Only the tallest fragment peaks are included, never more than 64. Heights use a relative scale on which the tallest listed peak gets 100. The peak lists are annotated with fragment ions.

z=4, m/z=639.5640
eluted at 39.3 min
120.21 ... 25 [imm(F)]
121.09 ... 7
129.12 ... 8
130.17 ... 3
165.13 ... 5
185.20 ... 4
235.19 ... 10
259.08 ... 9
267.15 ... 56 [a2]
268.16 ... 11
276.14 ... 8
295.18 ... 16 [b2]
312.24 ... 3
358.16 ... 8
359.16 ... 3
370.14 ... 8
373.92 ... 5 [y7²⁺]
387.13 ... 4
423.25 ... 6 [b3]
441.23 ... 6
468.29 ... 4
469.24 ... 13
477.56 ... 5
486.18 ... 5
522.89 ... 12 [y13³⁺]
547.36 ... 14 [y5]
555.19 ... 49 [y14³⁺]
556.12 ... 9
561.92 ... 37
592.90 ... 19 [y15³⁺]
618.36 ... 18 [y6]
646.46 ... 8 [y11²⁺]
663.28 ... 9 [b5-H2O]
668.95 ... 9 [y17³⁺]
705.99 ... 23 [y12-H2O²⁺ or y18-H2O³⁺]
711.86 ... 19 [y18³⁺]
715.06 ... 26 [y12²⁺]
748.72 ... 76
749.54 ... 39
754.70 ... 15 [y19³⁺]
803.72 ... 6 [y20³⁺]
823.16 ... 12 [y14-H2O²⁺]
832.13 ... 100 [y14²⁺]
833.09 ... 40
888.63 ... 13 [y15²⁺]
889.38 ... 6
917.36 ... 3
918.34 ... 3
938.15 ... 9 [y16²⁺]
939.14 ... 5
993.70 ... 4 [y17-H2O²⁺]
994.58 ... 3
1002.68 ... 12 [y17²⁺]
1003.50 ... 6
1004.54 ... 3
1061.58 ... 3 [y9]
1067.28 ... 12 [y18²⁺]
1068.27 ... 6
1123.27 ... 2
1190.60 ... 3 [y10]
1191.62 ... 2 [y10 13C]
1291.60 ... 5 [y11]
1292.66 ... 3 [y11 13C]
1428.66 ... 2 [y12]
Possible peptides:
1) FFQEEVIPHHTEWEKAGEVSR | secure, 99%
Mods: none
Monoisotopic mass: 2554.2241 Da
Backbone bonds with an ion: 15 of 20
Measured neutral mass: 2554.227 Da
Residues the ladder does not order: W13-E14, G17-R21

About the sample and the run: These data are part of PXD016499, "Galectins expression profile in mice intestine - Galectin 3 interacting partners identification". Sample from Mus musculus. The study asks whether glycolipid- and galectin-driven (GL-Lect) endocytosis operates in mouse intestinal enterocytes. Galectins in jejunum enterocyte lysates were enriched with lactose beads and identified by MS. His-tagged galectin-3 bound to jejunum (versus PBS alone) was pulled down with Ni-NTA to identify its binding partners. Digestion of the proteins employed trypsin. The method of fragmentation was HCD. Fragments were measured at unit resolution, so match them within 0.5 m/z.